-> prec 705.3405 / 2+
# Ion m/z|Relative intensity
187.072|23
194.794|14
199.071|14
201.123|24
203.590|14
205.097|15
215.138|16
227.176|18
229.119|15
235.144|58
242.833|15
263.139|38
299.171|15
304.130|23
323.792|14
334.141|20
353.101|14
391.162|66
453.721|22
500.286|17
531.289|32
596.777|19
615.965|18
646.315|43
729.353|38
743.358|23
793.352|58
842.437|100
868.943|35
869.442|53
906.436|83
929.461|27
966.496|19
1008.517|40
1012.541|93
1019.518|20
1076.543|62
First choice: DAFGILM(ox)DQLDR (confidence 99%)
Molecular formula: C60H96N16O21S | Share of listed intensity explained: 54% | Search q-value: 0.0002 | Order not fixed by the main ion series: D1-A2, Q9-R12
Fragment matches:
531.289 → y4
646.315 → y5
793.352 → y6
906.436 → y7
453.721 → y7++
1019.518 → y8
1076.543 → y9
187.072 → b2
334.141 → b3
391.162 → b4
729.353 → y6-CH4SO
842.437 → y7-CH4SO
1012.541 → y9-CH4SO

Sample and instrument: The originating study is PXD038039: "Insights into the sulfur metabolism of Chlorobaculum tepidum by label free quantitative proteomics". The sample was sourced from Chlorobaculum tepidum TLS. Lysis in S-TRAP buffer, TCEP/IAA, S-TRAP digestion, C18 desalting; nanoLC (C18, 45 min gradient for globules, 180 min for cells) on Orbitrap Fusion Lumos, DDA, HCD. The sample: material: extracellular sulfur globules; time: 40 hours post incubation. Cleavage enzyme: trypsin. Fragmentation | HCD.